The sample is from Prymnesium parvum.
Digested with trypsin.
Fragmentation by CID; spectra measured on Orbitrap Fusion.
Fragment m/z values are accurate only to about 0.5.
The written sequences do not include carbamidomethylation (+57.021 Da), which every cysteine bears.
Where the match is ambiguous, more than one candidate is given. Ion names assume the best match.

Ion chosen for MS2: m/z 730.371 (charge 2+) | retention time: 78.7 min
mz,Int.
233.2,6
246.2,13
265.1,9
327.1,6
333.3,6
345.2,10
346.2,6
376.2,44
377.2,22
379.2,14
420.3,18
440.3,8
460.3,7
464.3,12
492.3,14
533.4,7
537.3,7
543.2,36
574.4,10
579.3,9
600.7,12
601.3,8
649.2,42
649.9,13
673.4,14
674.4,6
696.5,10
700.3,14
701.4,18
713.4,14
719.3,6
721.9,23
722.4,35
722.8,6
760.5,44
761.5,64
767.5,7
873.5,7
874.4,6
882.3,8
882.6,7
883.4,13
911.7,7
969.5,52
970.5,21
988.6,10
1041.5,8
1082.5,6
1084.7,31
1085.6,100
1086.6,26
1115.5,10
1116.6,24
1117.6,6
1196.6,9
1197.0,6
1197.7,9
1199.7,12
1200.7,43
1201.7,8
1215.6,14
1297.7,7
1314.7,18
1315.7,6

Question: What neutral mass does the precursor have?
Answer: 1458.727 Da. Working: subtract the proton mass 1.00728 from the m/z, then multiply by 2.

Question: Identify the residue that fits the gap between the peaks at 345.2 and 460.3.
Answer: Delta = 115.1; match: aspartate (D) (residue mass 115.0).

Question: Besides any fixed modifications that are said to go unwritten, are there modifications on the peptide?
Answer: No, nothing to report.

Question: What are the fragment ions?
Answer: {"376.2": "b3", "760.5": "y7", "649.2": "y12^2+", "543.2": "y10^2+", "1084.7": "y10", "700.3": "b6", "673.4": "y6", "246.2": "y2", "1199.7": "y11", "1115.5": "b10", "345.2": "y3", "574.4": "y5", "1196.6": "b11-18", "460.3": "y4", "873.5": "y8", "233.2": "a2", "674.4": "y6 isotope"}

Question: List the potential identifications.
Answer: YPDPNISVNDVVK [0.99]

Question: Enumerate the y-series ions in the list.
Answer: y2, y3, y4, y5, y6, y7, y8, y10, y11 and y12.

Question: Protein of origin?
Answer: 40S ribosomal protein S4 (AB1Y20_009861, A0AB34K5G3), residues 149 to 161.

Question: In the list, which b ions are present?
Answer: b3, b6 and b10.

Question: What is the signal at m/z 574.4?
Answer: The peak at m/z 574.4 comes from y5, that is, the last 5 residues (NDVVK), charge 1+.